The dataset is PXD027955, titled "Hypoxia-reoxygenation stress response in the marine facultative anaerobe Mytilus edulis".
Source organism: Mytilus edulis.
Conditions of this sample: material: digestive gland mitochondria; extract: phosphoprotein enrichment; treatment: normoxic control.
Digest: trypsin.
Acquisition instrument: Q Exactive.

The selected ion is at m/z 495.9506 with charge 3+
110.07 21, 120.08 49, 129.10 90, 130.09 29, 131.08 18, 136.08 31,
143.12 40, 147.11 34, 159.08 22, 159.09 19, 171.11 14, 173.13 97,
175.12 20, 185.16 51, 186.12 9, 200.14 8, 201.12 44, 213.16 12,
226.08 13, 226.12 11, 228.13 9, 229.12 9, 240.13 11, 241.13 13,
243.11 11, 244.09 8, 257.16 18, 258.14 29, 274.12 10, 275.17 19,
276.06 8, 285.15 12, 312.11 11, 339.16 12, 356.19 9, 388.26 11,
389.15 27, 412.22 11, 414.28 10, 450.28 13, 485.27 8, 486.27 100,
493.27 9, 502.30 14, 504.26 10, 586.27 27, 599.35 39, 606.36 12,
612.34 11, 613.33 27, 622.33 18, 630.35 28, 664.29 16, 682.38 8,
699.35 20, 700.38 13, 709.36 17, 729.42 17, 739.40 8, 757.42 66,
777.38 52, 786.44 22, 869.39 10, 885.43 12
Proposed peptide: TRLDLTGVQNLQK (prob. 0.99)
Modified residues: none
Molecular formula: C63H112N20O21
Theoretical neutral mass: 1484.8311 Da
Error: -0.8 ppm
Explained intensity: 42%
Backbone bonds with an ion: 10 of 12
Measured neutral mass: 1484.830 Da
Order not fixed by the main ion series: T1-L3
Marked peaks:
b4	486.27
y1-H2O	129.10
b7	757.42
b5	599.35
y1	147.11
y1-NH3	130.09
y2-NH3	258.14
y5	630.35
y5-NH3	613.33
y7	786.44
y2	275.17
y2-H2O	257.16
y6	729.42
y4	502.30
b2-NH3	241.13
internal GVQ	285.15
y3	388.26
b3^2+	186.12
internal QNL	356.19
y4-NH3	485.27
b7-H2O	739.40
b6-H2O	682.38